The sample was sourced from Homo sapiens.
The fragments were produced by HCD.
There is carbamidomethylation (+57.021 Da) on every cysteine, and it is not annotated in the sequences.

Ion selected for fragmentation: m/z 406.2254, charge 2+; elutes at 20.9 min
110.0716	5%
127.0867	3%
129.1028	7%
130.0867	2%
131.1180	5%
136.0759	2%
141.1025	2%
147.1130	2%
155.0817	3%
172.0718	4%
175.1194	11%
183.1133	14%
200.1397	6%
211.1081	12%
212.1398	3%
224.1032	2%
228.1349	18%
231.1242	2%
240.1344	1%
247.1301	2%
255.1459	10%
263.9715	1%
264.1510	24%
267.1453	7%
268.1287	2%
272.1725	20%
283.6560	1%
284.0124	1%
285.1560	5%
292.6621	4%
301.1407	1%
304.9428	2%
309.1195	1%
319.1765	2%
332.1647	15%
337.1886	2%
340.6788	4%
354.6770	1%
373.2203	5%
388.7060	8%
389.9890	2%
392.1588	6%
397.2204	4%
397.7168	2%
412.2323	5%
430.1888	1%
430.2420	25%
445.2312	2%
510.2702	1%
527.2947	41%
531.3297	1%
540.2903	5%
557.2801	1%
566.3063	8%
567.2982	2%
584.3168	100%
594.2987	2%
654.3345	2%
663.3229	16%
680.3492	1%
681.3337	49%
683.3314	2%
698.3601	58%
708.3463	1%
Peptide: INGPGTPR
How sure: near certain, 99%
Alternative assignments: -
PTMs: none; Chemical formula: C34H58N12O11; Theoretical neutral mass: 810.4348 Da; Share of listed intensity explained: 77%; Backbone bonds with an ion: 7 of 7; Protein: Serine/threonine-protein phosphatase 4 regulatory subunit 2 (PPP4R2, Q9NY27); Location: 168-175; Measured neutral mass: 810.436 Da
Fragment assignments:
110.0716	5% [?]
127.0867	3% [GP-CO internal]
129.1028	7% [?]
130.0867	2% [?]
131.1180	5% [?]
136.0759	2% [?]
141.1025	2% [?]
147.1130	2% [?]
155.0817	3% [GP internal]
172.0718	4% [NG internal]
175.1194	11% [y1]
183.1133	14% [?]
200.1397	6% [a2]
211.1081	12% [b2-NH3]
212.1398	3% [?]
224.1032	2% [?]
228.1349	18% [b2]
231.1242	2% [?]
240.1344	1% [?]
247.1301	2% [?]
255.1459	10% [y2-NH3]
263.9715	1% [?]
264.1510	24% [y5++]
267.1453	7% [b3-H2O]
268.1287	2% [b3-NH3]
272.1725	20% [y2]
283.6560	1% [y6-H2O++]
284.0124	1% [?]
285.1560	5% [b3]
292.6621	4% [y6++]
301.1407	1% [?]
304.9428	2% [?]
309.1195	1% [?]
319.1765	2% [?]
332.1647	15% [?]
337.1886	2% [?]
340.6788	4% [y7-H2O++]
354.6770	1% [?]
373.2203	5% [y3]
388.7060	8% [?]
389.9890	2% [?]
392.1588	6% [?]
397.2204	4% [prec-H2O++]
397.7168	2% [prec-NH3++]
412.2323	5% [y4-H2O]
430.1888	1% [?]
430.2420	25% [y4]
445.2312	2% [?]
510.2702	1% [y5-NH3]
527.2947	41% [y5]
531.3297	1% [?]
540.2903	5% [?]
557.2801	1% [?]
566.3063	8% [y6-H2O]
567.2982	2% [?]
584.3168	100% [y6]
594.2987	2% [?]
654.3345	2% [?]
663.3229	16% [?]
680.3492	1% [y7-H2O]
681.3337	49% [y7-NH3]
683.3314	2% [?]
698.3601	58% [y7]
708.3463	1% [?]